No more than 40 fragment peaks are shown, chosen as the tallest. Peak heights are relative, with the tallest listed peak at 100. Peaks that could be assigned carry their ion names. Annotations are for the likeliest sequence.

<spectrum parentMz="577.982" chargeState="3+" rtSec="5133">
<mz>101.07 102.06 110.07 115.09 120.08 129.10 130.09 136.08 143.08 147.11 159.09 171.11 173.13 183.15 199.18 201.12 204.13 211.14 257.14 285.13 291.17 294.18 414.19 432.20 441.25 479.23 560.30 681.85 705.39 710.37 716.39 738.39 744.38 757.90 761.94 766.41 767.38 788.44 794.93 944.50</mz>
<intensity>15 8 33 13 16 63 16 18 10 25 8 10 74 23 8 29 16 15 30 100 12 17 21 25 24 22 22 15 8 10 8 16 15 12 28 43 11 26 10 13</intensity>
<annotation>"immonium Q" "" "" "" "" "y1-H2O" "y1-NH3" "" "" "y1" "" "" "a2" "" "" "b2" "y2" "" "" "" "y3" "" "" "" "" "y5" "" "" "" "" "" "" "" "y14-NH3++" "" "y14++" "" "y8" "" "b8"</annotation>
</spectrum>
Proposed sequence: TVIVRC(+57.02)SQPLVGMSGK
P(correct): 0.90
PTMs: carbamidomethylation on C6
Formula: C73H130N22O22S2
Theoretical neutral mass: 1730.9171 Da
Share of listed intensity explained: 41%
Cleavages seen: 6 of 15
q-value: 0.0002
Protein match: Myotubularin (MTM1, Q13496)
Species: Homo sapiens
Order not shown by the fragments: T1-V2, I3-Q8, P9-V11, G12-M13

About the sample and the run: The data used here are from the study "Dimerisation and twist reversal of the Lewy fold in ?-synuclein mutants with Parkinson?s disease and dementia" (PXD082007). Sample: Homo sapiens. Recorded for this sample: material: brain; extract: sarkosyl-insoluble fraction; clinical group: Parkinson's disease; method: label-free LC-MS/MS, Q Exactive Plus. Enzyme used for proteolysis: trypsin. The experiment used HCD for fragmentation.